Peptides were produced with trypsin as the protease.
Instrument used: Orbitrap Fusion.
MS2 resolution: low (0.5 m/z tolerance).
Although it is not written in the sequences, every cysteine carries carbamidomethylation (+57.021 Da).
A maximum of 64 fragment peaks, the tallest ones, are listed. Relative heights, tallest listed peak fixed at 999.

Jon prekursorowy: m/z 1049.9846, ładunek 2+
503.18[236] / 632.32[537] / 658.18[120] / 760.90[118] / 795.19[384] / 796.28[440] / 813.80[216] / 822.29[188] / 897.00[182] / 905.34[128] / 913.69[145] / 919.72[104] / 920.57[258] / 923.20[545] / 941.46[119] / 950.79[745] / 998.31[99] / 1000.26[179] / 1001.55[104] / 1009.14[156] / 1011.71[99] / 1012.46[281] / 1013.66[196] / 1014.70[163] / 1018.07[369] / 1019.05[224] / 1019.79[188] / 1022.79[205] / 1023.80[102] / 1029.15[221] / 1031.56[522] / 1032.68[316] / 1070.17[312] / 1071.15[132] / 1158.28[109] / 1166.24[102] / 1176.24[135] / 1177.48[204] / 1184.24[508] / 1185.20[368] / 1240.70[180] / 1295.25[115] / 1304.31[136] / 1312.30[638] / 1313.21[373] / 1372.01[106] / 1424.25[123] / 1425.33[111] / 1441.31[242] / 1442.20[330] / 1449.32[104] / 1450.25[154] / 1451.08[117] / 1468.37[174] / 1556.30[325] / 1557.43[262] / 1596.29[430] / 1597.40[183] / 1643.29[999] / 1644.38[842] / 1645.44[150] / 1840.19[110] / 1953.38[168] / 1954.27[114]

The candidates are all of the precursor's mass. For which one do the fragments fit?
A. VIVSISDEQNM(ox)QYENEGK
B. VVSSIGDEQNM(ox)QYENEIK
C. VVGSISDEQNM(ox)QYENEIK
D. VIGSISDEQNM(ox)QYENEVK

Pick C, VVGSISDEQNM(ox)QYENEIK. b and y ions that find a matching peak: 2 for A, 17 for B, 19 for C and 1 for D.

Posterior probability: 0.99
Fragment assignments: 503.18 = y4; 632.32 = y5; 658.18 = b7; 795.19 = y6; 822.29 = y13^2; 923.20 = y7; 950.79 = y16^2; 1000.26 = y17^2; 1029.15 = b10; 1070.17 = y8; 1071.15 = y8 iso1; 1158.28 = b11-18; 1166.24 = y9-18; 1176.24 = b11; 1184.24 = y9; 1185.20 = y9 iso1; 1295.25 = y10-17; 1304.31 = b12; 1312.30 = y10; 1313.21 = y10 iso1; 1424.25 = y11-17; 1425.33 = y11-17 iso1; 1441.31 = y11; 1449.32 = b13-18; 1450.25 = b13-17; 1451.08 = b13-17 iso1; 1556.30 = y12; 1557.43 = y12 iso1; 1596.29 = b14; 1597.40 = b14 iso1; 1643.29 = y13; 1644.38 = y13 iso1